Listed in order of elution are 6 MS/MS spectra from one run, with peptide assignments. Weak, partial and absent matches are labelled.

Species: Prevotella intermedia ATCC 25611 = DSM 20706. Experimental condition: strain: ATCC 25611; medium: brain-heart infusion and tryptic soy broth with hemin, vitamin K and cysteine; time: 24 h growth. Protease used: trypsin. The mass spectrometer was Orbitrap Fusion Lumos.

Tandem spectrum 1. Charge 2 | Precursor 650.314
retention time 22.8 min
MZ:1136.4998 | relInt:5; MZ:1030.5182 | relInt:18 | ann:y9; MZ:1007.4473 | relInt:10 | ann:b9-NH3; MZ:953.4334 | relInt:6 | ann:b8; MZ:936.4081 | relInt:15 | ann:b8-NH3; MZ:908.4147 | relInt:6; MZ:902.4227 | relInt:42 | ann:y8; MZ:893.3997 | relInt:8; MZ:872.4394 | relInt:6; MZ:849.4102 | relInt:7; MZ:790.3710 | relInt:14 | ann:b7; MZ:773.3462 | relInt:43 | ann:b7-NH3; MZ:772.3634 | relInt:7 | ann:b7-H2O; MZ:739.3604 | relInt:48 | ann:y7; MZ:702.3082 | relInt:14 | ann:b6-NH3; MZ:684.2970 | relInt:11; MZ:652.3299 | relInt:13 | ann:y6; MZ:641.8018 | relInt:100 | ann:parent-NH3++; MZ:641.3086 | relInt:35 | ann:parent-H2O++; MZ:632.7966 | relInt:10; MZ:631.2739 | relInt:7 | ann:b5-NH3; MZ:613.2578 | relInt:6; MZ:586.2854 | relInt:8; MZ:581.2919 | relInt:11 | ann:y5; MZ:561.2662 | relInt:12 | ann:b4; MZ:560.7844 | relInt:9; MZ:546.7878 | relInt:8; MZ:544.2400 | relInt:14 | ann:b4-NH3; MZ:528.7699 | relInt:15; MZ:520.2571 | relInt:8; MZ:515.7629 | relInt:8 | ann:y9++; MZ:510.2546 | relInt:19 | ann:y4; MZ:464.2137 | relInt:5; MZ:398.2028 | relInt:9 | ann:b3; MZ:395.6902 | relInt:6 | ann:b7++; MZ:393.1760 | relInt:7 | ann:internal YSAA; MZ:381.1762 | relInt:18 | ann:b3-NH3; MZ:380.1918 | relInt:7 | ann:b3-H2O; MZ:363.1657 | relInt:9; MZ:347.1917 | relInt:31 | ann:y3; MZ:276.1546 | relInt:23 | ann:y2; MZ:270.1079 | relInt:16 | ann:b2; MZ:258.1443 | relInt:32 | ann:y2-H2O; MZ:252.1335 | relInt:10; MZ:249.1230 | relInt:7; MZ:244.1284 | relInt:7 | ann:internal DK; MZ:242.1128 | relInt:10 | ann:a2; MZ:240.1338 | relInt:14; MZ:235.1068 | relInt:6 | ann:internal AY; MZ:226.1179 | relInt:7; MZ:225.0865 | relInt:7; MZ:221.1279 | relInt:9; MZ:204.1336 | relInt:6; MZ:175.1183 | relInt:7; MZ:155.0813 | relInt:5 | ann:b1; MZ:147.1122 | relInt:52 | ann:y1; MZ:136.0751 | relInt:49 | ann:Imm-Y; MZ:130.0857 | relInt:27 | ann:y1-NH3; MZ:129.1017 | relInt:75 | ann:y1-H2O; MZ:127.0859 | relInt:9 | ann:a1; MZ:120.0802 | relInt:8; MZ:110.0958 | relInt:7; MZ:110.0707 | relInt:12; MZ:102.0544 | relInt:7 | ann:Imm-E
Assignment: [+26.0157]-QDKYSAAYAEK
Assignment confidence: less likely

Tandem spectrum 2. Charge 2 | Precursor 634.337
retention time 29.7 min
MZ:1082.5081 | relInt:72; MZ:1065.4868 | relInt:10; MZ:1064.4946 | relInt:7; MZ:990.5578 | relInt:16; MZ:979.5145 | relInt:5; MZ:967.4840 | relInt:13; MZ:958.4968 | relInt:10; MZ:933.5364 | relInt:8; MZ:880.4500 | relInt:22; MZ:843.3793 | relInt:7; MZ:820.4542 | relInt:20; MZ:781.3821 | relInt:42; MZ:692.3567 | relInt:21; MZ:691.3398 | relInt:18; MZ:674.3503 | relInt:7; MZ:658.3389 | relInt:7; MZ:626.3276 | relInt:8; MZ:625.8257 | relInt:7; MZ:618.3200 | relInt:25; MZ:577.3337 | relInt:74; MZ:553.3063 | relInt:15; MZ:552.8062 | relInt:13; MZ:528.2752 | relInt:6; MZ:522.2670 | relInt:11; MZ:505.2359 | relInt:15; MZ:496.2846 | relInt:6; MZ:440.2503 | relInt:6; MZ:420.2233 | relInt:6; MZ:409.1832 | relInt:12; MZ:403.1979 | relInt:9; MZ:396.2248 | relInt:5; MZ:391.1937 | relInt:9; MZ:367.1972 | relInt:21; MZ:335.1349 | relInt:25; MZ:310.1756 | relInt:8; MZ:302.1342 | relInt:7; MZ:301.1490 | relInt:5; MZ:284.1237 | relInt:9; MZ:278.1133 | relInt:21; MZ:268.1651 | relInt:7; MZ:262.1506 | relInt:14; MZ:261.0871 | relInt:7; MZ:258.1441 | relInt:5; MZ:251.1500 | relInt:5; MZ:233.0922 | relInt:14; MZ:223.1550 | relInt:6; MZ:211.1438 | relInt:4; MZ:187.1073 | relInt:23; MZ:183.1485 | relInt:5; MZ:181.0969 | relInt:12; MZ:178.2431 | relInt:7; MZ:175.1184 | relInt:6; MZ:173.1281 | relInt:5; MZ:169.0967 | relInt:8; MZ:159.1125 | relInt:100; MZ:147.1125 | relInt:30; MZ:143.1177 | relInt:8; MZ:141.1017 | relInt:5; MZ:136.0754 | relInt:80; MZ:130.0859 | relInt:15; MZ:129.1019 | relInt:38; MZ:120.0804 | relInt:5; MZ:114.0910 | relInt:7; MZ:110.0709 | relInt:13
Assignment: unknown

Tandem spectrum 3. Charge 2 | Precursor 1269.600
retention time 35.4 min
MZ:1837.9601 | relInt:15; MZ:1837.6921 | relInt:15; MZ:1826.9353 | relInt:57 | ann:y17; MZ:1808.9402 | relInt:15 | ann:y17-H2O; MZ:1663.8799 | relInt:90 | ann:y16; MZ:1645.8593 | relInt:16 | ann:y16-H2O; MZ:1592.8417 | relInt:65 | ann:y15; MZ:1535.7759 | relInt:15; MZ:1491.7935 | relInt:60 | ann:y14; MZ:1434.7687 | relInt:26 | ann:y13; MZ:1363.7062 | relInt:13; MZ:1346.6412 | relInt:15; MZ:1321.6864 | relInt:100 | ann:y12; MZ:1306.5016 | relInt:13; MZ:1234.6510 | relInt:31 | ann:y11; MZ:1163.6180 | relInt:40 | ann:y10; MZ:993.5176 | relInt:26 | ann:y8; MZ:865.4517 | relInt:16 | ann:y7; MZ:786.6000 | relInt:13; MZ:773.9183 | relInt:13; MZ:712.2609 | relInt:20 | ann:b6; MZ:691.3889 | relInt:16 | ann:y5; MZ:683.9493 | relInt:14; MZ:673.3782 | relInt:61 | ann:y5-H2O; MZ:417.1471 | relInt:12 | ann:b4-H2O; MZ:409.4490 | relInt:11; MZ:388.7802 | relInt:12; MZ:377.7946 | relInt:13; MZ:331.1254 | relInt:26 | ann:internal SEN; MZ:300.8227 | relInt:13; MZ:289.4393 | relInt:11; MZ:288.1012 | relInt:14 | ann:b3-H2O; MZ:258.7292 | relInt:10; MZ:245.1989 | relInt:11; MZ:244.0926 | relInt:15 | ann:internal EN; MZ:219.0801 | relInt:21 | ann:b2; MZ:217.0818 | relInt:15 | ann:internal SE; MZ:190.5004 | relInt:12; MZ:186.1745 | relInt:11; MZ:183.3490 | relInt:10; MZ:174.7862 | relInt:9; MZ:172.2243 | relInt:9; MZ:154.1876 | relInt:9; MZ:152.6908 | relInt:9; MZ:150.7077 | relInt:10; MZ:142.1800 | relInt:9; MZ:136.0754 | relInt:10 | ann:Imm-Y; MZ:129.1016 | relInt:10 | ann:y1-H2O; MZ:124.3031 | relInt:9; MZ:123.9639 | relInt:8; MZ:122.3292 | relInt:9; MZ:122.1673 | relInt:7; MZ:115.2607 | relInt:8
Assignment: SMSENYYATGLSAGIQSSW[+15.9949]RVSK
Assignment confidence: less likely
Alternatives: SMSENYYATGISAGIQSSW[+15.9949]RVSK (less likely)

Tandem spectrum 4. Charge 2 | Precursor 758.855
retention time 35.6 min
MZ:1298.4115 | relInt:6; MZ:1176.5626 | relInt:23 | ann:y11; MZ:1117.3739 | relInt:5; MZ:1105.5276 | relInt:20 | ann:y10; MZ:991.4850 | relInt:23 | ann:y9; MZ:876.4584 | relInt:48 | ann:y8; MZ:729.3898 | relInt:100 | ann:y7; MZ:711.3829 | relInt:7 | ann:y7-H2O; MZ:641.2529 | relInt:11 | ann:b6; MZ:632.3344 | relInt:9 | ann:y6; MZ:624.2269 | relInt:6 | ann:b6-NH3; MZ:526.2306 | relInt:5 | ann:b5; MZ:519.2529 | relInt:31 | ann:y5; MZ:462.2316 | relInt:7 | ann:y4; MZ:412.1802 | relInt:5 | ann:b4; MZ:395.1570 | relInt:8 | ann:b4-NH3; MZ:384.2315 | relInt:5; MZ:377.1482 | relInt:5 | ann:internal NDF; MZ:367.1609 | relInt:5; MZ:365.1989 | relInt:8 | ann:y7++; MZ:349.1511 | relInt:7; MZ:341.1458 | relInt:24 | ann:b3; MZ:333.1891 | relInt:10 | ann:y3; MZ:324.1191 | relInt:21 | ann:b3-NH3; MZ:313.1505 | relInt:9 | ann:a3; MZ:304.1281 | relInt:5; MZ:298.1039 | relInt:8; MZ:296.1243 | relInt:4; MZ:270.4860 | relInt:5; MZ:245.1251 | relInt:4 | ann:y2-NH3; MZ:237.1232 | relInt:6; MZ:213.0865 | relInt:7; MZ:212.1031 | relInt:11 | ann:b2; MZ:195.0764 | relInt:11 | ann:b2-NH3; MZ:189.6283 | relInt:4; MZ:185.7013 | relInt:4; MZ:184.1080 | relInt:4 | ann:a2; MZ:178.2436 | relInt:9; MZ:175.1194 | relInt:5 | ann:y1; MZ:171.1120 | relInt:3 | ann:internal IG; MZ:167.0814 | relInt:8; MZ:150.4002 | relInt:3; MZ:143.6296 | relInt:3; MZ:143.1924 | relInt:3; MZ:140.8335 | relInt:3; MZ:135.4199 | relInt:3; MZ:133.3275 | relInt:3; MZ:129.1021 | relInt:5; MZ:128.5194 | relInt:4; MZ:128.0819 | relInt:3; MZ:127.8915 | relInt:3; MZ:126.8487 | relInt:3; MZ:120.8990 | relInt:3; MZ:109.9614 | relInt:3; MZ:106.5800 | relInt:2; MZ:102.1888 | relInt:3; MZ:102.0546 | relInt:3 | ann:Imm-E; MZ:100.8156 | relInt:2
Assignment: [+26.0157]-QGEANDFPIGEASR
Assignment confidence: highly likely
Modifications: an acetaldehyde adduct on the N-terminus

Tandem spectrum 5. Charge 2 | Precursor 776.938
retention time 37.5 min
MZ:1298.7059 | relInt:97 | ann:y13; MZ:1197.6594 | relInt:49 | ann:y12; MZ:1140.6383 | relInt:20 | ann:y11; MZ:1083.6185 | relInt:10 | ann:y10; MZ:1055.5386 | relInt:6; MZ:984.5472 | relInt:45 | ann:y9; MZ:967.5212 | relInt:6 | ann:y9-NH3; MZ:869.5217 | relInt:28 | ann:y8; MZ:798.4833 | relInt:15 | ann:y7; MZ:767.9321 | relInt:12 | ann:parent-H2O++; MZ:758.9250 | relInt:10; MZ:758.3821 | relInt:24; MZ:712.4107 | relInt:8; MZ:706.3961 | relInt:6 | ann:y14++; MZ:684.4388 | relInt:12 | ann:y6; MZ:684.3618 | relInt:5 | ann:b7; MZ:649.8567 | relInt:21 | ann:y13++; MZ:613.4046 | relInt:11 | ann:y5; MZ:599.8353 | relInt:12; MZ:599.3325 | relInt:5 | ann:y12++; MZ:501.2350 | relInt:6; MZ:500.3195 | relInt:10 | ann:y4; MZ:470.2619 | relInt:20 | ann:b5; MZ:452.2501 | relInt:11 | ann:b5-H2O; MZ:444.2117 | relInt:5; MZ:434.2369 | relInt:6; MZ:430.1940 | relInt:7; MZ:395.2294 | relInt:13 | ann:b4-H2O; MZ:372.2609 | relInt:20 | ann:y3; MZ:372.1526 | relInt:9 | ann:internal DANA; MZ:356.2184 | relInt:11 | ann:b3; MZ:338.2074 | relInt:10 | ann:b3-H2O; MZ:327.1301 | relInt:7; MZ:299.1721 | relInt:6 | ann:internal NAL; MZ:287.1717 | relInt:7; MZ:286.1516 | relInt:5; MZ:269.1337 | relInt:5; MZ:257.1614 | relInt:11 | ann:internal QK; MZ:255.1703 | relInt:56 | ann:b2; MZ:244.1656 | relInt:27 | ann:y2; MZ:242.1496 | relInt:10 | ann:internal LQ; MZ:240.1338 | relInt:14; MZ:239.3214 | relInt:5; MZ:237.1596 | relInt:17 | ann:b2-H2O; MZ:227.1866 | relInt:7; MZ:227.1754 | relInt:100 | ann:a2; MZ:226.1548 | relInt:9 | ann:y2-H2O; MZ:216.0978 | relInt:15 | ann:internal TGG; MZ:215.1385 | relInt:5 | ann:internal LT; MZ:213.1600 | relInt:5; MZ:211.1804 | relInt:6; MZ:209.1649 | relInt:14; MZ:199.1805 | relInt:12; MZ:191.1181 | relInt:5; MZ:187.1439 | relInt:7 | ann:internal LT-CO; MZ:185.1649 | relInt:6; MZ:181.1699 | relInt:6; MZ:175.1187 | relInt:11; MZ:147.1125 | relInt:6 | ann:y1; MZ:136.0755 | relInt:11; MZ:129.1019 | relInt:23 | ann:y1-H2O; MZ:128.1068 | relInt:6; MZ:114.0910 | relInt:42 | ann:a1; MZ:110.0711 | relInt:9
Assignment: [+42.0106]-VLTGGVDANALQKPK
Assignment confidence: more likely than not

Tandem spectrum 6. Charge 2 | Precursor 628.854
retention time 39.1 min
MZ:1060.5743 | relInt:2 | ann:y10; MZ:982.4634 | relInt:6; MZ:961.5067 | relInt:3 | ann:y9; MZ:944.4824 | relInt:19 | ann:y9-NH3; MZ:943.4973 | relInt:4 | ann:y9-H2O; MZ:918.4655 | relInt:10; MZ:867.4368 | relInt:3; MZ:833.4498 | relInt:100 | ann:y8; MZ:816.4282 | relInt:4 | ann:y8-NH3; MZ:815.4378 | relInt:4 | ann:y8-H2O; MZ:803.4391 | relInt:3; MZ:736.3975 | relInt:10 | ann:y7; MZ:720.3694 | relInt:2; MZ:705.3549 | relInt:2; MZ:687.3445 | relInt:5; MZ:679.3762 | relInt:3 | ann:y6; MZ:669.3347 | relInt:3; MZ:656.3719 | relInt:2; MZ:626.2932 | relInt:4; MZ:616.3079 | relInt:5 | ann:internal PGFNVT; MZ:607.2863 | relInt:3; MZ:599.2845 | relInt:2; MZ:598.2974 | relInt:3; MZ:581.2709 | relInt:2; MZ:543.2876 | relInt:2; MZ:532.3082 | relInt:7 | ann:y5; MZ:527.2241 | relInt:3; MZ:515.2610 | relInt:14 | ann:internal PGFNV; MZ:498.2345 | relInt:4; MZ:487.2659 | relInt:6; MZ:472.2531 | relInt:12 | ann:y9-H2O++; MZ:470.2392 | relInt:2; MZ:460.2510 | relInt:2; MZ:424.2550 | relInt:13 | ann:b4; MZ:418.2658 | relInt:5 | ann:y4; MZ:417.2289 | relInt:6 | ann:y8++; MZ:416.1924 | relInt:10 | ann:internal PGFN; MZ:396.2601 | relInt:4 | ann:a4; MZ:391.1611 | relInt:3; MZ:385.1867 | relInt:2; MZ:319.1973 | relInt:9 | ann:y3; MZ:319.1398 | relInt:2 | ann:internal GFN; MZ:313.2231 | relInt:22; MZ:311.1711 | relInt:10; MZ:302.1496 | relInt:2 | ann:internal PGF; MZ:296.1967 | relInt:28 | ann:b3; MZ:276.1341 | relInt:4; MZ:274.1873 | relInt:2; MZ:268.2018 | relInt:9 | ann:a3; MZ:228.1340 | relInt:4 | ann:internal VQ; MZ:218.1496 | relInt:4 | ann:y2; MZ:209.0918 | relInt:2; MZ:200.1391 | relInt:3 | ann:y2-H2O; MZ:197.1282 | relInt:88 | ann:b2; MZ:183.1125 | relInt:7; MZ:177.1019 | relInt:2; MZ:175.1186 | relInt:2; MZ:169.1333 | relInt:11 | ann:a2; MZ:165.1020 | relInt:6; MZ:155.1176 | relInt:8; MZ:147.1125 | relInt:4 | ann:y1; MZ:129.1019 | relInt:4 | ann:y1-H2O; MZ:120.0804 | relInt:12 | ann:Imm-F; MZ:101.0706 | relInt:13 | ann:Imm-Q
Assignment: [+26.0157]-LGVQPGFNVTAK
Assignment confidence: highly likely
Modifications: an acetaldehyde adduct on the N-terminus